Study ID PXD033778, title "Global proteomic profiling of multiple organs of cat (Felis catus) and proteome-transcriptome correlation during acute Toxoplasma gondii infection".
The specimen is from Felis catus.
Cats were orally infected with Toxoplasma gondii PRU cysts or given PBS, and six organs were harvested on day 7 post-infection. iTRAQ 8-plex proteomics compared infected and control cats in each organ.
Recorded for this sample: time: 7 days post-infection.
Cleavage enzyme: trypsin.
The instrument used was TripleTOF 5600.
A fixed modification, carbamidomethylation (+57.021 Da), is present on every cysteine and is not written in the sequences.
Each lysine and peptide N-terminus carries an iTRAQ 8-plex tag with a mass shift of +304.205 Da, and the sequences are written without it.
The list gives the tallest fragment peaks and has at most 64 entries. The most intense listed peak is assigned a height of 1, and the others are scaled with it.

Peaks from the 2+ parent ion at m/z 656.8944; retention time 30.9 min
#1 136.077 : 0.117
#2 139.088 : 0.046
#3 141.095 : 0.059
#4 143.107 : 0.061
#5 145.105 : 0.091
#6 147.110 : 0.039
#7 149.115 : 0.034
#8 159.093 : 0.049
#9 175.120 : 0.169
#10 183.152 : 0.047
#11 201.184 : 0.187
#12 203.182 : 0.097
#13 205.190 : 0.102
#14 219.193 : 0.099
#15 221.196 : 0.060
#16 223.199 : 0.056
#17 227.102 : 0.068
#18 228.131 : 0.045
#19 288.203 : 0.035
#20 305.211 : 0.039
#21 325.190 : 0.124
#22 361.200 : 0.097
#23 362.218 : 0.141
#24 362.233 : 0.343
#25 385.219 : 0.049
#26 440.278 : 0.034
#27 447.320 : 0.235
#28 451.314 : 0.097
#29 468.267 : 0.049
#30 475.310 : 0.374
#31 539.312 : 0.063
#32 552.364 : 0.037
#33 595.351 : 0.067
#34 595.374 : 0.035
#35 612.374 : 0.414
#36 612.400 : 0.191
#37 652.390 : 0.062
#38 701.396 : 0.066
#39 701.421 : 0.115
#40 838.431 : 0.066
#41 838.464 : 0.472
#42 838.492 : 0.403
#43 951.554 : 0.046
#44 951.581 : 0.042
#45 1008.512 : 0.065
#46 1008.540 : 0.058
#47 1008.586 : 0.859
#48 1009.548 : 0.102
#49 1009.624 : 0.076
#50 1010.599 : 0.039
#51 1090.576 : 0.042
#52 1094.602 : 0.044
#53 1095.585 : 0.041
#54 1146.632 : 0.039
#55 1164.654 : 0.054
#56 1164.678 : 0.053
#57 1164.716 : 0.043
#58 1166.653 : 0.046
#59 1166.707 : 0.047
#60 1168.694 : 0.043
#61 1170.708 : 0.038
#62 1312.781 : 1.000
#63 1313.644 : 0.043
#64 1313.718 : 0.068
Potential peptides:
  GLPEPINLR (0.98)
Modified residues: only the fixed ones | Monoisotopic mass: 1311.7817 Da | Mass error: -5.7 ppm | Intensity explained: 52%
Fragment annotation: 175.120 (y1); 288.203 (y2); 612.374 (y5); 838.492 (y7); 951.554 (y8); 362.233 (b1); 475.310 (b2); 701.421 (b4); 385.219 (y3-NH3); 595.351 (y5-NH3); 1008.586 (b7-NH3); 447.320 (a2); 1312.781 (parent); 305.211 (intact tag)